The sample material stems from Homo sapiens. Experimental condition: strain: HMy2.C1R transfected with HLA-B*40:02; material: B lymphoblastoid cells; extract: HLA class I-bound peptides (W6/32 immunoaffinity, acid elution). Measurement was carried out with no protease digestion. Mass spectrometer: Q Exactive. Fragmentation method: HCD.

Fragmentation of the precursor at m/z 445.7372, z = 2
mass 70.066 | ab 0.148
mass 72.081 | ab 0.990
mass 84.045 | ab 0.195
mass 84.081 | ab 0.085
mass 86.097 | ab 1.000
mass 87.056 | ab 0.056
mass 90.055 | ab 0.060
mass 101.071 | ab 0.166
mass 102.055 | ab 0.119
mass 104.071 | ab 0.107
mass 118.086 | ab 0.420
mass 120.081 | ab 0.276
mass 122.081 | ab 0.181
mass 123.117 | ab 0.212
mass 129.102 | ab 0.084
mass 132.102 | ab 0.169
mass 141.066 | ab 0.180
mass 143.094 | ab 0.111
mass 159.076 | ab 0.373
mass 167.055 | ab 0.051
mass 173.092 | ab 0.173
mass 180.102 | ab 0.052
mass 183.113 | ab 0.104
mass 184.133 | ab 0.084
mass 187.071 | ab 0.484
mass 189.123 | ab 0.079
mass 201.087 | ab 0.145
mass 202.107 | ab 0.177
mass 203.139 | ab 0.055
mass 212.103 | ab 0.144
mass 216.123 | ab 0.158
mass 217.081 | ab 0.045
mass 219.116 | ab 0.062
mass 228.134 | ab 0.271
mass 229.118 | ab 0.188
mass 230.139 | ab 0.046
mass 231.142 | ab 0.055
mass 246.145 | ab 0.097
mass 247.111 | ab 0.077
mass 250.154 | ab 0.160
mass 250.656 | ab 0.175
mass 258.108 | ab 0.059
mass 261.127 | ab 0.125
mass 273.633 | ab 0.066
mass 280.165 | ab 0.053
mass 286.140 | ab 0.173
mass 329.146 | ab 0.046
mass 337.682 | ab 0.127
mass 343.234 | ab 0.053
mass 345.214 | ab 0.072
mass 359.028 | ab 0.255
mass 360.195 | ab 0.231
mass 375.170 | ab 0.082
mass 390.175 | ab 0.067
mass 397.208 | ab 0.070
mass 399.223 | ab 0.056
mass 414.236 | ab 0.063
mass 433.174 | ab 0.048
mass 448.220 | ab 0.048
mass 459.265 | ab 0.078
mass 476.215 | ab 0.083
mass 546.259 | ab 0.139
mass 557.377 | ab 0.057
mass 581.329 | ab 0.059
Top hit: GEVLM[Oxidation]VQV (99%)
Modifications: oxidation on M5; Molecular formula: C38H67N9O13S; Mass error: +2.2 ppm; Matched intensity: 55%; Bond coverage: 6 of 7; Source protein: TAR DNA-binding protein 43 (TARDBP, Q13148); Location: 128-135; Protein's organism: Homo sapiens
Fragment annotation: 118.086 y1, 246.145 y2, 345.214 y3, 187.071 b2, 286.140 b3, 399.223 b4, 546.259 b5, 228.134 y2-18, 229.118 y2-17, 581.329 b6-64, 159.076 a2, 219.116 internal M[Oxidation]V-28, 247.111 internal M[Oxidation]V, 261.127 internal LM[Oxidation], 360.195 internal VLM[Oxidation], 375.170 internal M[Oxidation]VQ, 459.265 internal VLM[Oxidation]V, 72.081 Imm-V, 84.045 Imm-E-18, 86.097 Imm-L/I, 101.071 Imm-Q, 102.055 Imm-E